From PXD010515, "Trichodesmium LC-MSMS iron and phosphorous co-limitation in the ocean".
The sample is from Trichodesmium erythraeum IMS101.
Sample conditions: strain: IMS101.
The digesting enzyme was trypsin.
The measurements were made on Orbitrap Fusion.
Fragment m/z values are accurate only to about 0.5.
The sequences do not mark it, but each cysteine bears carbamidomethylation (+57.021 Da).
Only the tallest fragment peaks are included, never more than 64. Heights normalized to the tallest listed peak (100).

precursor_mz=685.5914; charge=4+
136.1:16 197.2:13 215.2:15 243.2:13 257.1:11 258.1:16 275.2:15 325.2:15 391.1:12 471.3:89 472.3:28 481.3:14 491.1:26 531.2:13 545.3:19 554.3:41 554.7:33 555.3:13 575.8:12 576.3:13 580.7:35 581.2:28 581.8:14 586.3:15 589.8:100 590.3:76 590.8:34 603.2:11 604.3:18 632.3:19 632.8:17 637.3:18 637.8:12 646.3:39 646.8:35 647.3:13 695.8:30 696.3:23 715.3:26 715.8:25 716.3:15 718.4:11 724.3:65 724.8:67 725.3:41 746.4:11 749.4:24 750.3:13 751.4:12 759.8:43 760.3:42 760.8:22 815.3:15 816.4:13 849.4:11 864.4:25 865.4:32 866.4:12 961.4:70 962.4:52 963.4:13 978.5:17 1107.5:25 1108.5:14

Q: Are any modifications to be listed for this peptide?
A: Yes, it carries oxidation on M17.

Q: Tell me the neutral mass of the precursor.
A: 2738.336 Da, where the mass equals 4 times (m/z − 1.00728).

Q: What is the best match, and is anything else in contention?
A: ELVAYHEAGHALVGALM[+15.9949]PDYDPVQK
Conf.: 0.99

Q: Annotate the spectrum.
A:
275.2	y2
471.3	y4
586.3	y5
749.4	y6
864.4	y7
961.4	y8
481.3	y8^2
243.2	b2
576.3	b5
1107.5	b10
554.3	b10^2
589.8	b11^2
646.3	b12^2
695.8	b13^2
724.3	b14^2
759.8	b15^2
865.4	b24^3
257.1	y2-18
258.1	y2-17
637.3	b12-18^2
215.2	a2
136.1	immonium Y
472.3	y4 iso1
750.3	y6 iso1
962.4	y8 iso1

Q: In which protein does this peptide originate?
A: ATP-dependent zinc metalloprotease FtsH (ftsH, Q10Y67), residues 415 to 439.